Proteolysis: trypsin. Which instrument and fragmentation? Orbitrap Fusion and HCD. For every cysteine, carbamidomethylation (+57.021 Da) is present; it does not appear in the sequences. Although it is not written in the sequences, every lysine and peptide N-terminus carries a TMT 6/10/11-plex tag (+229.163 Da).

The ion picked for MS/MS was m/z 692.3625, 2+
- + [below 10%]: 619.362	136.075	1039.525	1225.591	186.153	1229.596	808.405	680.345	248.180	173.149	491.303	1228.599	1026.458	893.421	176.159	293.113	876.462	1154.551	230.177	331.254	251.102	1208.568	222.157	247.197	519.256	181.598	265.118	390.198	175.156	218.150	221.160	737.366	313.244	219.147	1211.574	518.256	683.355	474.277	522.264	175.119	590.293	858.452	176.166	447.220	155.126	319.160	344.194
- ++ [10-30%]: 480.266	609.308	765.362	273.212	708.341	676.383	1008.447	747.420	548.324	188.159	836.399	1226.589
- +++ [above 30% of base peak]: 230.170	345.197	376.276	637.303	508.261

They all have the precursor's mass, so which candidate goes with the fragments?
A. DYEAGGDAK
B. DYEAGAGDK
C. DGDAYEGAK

DYEAGAGDK (B). Matched fragment ions of the b and y series: 12 for A, 16 for B and 4 for C.

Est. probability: 99%
Explained peaks: 376.276 y1, 491.303 y2, 548.324 y3, 619.362 y4, 676.383 y5, 747.420 y6, 876.462 y7, 1039.525 y8, 345.197 b1, 508.261 b2, 637.303 b3, 708.341 b4, 765.362 b5, 836.399 b6, 893.421 b7, 1008.447 b8, 474.277 y2-NH3, 858.452 y7-H2O, 480.266 a2, 609.308 a3, 680.345 a4, 737.366 a5, 808.405 a6, 683.355 prec-H2O(2+), 265.118 YE-CO internal, 293.113 YE internal, 136.075 immonium Y, 230.170 tag ion